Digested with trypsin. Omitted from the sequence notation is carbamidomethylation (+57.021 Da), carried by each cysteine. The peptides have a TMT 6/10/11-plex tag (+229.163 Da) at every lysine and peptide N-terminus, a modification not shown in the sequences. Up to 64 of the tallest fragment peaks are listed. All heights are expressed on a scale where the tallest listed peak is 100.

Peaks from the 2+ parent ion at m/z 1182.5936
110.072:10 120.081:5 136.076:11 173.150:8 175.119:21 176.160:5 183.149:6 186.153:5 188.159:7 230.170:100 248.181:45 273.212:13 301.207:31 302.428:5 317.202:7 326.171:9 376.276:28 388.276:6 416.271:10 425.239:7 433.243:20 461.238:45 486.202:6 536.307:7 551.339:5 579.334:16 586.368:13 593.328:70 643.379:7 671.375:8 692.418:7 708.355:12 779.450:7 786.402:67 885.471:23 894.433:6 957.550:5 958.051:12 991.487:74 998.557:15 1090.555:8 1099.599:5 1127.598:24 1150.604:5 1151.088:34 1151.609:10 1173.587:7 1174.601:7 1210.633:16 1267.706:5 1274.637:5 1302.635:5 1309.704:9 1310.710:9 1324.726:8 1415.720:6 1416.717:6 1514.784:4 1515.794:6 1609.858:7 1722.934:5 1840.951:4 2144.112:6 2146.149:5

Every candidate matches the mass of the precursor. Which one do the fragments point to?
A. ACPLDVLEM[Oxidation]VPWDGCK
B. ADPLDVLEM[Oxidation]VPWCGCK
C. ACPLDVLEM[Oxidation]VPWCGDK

Chosen: A (ACPLDVLEM[Oxidation]VPWDGCK). Matched b and y ions per candidate: 15 for A, 4 for B and 13 for C.

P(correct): 99%
Peak labels: 230.170 -> tag ion, 273.212 -> a1, 301.207 -> b1, 326.171 -> int(PLD), 376.276 -> y1, 425.239 -> int(PLDV), 433.243 -> a2, 461.238 -> b2, 486.202 -> int(CPLD), 536.307 -> y2, 593.328 -> y3, 643.379 -> a4, 671.375 -> b4, 708.355 -> y4, 786.402 -> b5, 885.471 -> b6, 894.433 -> y5, 991.487 -> y6, 998.557 -> b7, 1090.555 -> y7, 1099.599 -> a8, 1127.598 -> b8, 1173.587 -> p-H2O++, 1210.633 -> b9-CH4SO, 1274.637 -> b9, 1302.635 -> y9-CH4SO, 1309.704 -> b10-CH4SO, 1310.710 -> b10-CH4SO isotope, 1415.720 -> y10-CH4SO, 1416.717 -> y10-CH4SO isotope, 1514.784 -> y11-CH4SO, 1515.794 -> y11-CH4SO isotope